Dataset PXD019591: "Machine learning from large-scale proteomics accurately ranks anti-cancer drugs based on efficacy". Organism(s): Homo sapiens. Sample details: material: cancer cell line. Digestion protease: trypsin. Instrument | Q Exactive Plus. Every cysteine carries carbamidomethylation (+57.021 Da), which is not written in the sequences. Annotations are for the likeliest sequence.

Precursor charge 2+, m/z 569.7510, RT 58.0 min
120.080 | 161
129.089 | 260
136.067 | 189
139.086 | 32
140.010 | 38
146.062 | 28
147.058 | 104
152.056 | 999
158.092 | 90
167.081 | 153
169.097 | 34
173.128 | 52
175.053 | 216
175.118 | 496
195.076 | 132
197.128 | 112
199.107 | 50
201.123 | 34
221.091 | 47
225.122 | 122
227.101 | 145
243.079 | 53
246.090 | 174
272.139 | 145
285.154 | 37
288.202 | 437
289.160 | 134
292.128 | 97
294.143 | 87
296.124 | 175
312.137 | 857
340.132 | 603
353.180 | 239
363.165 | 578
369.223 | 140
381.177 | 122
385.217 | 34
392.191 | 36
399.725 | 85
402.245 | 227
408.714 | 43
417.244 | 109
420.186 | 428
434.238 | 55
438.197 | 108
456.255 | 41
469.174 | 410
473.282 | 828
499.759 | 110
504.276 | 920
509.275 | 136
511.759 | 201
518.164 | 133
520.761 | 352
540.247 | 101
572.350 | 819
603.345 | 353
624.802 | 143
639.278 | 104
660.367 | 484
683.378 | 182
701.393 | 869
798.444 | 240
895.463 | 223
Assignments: y1 +R (175.118); y2 +N (289.160); y3 +L (402.245); y4 +A (473.282); y5 +V (572.350); y6 +E (701.393); y7 +P (798.444); y7++ (399.725); y1-NH3 (158.092); y3-NH3 (385.217); y4-NH3 (456.255); y6-H2O (683.378); y8-H3PO4++ (434.238); b2-H3PO4 (243.079); b3-H3PO4 (340.132); b4-H3PO4 (469.174); b6-H3PO4 (639.278); a1 (146.062); parent-H3PO4++ (520.761)
Rank 1: [+42.0106]-MS[+79.9663]PEVALNR
Assignment confidence: 99%
Precursor mass error: -1.3 ppm
Backbone bonds with an ion: 7 of 8
Protein: BRISC and BRCA1-A complex member 2 (BABAM2, Q9NXR7)
Observed mass: 1137.487 Da